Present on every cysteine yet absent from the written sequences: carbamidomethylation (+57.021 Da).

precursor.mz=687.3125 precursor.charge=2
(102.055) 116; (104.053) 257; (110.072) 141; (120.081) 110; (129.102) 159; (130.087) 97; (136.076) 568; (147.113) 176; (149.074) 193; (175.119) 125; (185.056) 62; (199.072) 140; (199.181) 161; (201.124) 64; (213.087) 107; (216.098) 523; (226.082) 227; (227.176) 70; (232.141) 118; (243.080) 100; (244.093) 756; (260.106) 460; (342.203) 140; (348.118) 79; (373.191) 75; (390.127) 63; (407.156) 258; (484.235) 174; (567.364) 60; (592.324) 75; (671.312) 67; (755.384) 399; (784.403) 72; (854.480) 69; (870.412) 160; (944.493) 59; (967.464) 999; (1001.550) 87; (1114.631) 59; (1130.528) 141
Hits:
  NEYPDYNFVGR	99%
Chemical formula: C62H84N16O20 | Mass error: +4.1 ppm | Matched intensity: 63% | Bonds covered: 7 of 10 | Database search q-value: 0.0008 | From protein: Female germline-specific tumor suppressor gld-1 (gld-1, Q17339) | Protein positions: 214-224 | Protein's organism: Caenorhabditis elegans | Neutral mass: 1372.610 Da
Peak labels: 967.464: y8, 244.093: b2, 136.076: imm Y, 216.098: a2, 755.384: y6, 407.156: b3, 226.082: b2-H2O, 484.235: y8²⁺, 870.412: y7, 1130.528: y9, 175.119: y1, 232.141: y2, 102.055: imm E, 120.081: imm F, 213.087: PD internal, 592.324: y5, 390.127: b3-NH3

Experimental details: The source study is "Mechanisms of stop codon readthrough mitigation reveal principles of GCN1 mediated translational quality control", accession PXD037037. Species listed for the study: Caenorhabditis elegans and Homo sapiens. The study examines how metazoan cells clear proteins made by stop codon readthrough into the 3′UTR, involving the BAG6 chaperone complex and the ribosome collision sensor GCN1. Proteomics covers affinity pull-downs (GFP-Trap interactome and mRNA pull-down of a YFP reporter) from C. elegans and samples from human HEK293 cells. The protease here was trypsin. Instrument: Q Exactive HF; fragmentation: HCD.